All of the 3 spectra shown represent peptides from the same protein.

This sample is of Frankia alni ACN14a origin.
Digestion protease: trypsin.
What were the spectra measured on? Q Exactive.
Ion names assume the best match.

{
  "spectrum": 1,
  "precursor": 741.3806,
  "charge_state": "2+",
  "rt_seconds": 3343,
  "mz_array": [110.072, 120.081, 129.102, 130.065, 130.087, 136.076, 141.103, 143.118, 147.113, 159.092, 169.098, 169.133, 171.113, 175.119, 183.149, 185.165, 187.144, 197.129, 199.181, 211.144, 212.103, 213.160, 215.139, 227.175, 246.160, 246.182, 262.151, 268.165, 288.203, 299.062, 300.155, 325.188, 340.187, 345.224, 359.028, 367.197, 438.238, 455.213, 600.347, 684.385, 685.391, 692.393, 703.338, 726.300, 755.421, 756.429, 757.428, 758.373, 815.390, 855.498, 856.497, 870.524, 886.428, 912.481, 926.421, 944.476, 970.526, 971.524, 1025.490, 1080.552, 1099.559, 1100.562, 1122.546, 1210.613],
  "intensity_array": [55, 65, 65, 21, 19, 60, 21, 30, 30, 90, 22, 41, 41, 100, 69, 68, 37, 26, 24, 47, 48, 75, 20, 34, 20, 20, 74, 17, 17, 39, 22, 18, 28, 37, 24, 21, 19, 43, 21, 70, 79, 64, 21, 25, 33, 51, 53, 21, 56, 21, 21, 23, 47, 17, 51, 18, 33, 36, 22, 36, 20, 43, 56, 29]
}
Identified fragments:
* 175.12 = y1 +R
* 262.15 = y2 +S
* 726.30 = y6
* 926.42 = y8 +SI
* 1025.49 = y9 +V
* 1122.55 = y10 +P
* 213.16 = b2 +IV
* 185.17 = a2
* 120.08 = imm. F
* 136.08 = imm. Y
Top candidate: IVFPVSIYDADSR
Estimated confidence: good

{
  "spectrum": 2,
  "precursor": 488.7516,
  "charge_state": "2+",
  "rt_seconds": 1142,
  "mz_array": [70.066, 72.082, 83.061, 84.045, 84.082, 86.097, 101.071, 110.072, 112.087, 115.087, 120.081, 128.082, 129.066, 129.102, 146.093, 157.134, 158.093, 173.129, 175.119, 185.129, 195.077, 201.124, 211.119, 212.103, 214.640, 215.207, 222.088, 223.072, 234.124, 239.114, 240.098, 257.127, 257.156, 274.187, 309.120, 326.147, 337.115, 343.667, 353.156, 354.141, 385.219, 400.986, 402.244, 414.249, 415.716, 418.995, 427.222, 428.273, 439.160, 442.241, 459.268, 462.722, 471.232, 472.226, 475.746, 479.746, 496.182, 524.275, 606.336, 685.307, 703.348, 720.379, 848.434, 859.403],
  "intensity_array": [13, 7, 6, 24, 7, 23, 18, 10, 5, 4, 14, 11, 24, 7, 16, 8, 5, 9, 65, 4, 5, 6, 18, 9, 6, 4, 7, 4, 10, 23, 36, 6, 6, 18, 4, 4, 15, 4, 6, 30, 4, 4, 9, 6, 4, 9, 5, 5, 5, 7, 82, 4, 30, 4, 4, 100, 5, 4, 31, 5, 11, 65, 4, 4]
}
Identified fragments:
* 175.12 = y1 +R
* 274.19 = y2 +V
* 402.24 = y3 +Q
* 459.27 = y4 +G
* 606.34 = y5 +F
* 720.38 = y6 +N
* 848.43 = y7 +Q
* 257.13 = b2 +QQ
* 158.09 = y1-NH3
* 385.22 = y3-NH3
* 442.24 = y4-NH3
* 703.35 = y6-NH3
* 239.11 = b2-H2O
* 240.10 = b2-NH3
* 353.16 = b3-H2O
* 354.14 = b3-NH3
* 685.31 = b6-H2O
* 101.07 = a1
* 479.75 = prec-H2O^2
* 72.08 = imm. V
* 84.05 = imm. Q-NH3
* 112.09 = imm. R-NH3
* 120.08 = imm. F
Top candidate: QQNFGQVR
Estimated confidence: firm

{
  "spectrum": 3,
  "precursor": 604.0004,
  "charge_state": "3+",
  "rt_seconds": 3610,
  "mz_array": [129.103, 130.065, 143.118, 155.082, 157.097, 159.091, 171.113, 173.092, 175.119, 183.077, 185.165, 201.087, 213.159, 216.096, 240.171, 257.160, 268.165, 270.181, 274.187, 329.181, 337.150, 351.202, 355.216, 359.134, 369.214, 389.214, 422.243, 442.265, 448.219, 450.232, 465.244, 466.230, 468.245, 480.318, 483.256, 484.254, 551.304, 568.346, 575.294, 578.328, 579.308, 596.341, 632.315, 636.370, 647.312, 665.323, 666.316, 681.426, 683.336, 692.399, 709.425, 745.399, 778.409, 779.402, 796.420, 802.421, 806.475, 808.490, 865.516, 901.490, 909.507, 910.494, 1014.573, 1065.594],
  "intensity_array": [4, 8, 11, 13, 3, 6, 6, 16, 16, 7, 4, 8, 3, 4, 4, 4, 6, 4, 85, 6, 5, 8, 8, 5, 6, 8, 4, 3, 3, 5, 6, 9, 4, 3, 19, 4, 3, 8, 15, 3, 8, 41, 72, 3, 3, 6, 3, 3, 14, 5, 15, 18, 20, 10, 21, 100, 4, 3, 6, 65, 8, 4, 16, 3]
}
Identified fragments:
* 175.12 = y1 +R
* 274.19 = y2 +V
* 389.21 = y3 +D
* 575.29 = y4 +W
* 632.32 = y5 +G
* 745.40 = y6 +L
* 802.42 = y7 +G
* 901.49 = y8 +V
* 1014.57 = y9 +L
* 201.09 = b2 +EA
* 468.25 = b5 +PGL
* 683.34 = b7 +TN
* 796.42 = b8 +I
* 909.51 = b9 +L
* 1065.59 = b11 +VG
* 257.16 = y2-NH3
* 183.08 = b2-H2O
* 337.15 = b4-H2O
* 450.23 = b5-H2O
* 665.32 = b7-H2O
* 666.32 = b7-NH3
* 778.41 = b8-H2O
* 173.09 = a2
* 129.10 = internal-VG-CO
* 143.12 = internal-GL-CO
* 155.08 = internal-PG
* 157.10 = internal-VG
* 171.11 = internal-GL
* 185.17 = internal-LV-CO
* 213.16 = internal-LV
* 268.17 = internal-PGL
* 270.18 = internal-LVG
* 329.18 = internal-LTN
* 359.13 = internal-GWD
* 369.21 = internal-PGLT
* 442.27 = internal-LTNI
* 483.26 = internal-PGLTN
* 596.34 = internal-PGLTNI
* 159.09 = imm. W
Top candidate: EAPGLTNILVGLGWDVR
Estimated confidence: firm

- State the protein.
  Tellurium resistance protein terE (terE, Q0RDE6).

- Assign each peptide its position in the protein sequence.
  EAPGLTNILVGLGWDVR (16-32), IVFPVSIYDADSR (105-117), QQNFGQVR (118-125).

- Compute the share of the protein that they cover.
  38 of 191 residues, which is 20%.